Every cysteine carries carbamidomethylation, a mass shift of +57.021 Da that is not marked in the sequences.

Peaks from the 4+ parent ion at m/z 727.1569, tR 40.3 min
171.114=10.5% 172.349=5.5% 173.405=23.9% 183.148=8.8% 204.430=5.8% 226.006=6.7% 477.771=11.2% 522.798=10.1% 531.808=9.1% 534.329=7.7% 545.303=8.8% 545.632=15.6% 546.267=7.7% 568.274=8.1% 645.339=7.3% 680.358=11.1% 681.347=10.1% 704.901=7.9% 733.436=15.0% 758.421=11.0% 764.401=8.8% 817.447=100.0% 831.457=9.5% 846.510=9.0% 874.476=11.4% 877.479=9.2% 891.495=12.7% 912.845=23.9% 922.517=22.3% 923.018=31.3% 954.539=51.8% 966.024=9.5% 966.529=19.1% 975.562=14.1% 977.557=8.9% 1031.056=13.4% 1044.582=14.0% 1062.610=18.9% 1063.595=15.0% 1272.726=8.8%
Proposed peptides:
* AVLIHQALQ(+0.98)SPLPQFGHLPVLVNEQR | 90%
Modified residues: deamidation on Q9 | Error: +0.4 ppm | Explained intensity: 69% | Bonds covered: 11 of 25 | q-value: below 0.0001 | Protein: Glutamate--tRNA ligase (gltX, A0A0D8FW12) | Taxon: Ferrimicrobium acidiphilum | Observed mass: 2904.598 Da | Stretches of unproven order: A1-V2, L3-A7, P11-L12, P13-Q14, F15-L18, P19-V20, N23-R26
Identified fragments: 171.114 is b2 | 477.771 is y8^2 | 522.798 is b10-H2O^2 | 531.808 is b10^2 | 545.303 is y14^3 | 545.632 is y14^3 M+1 | 546.267 is y4 | 645.339 is y5 | 680.358 is internal PQFGHL | 704.901 is y12^2 | 733.436 is b7 | 758.421 is y6 | 817.447 is y14^2 | 846.510 is b8 | 922.517 is y16^2 | 923.018 is y16^2 M+1 | 954.539 is y8 | 966.024 is y17^2 | 966.529 is y17^2 M+1 | 975.562 is b9 | 1044.582 is b10-H2O | 1062.610 is b10 | 1272.726 is b12

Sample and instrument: The sample material stems from Ferrimicrobium acidiphilum DSM 19497. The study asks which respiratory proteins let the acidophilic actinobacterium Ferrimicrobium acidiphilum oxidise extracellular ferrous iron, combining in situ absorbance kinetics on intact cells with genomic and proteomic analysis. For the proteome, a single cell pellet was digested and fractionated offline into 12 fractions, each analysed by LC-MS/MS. Peptides were generated by digestion with trypsin. Spectra from Orbitrap Fusion, fragmentation method HCD.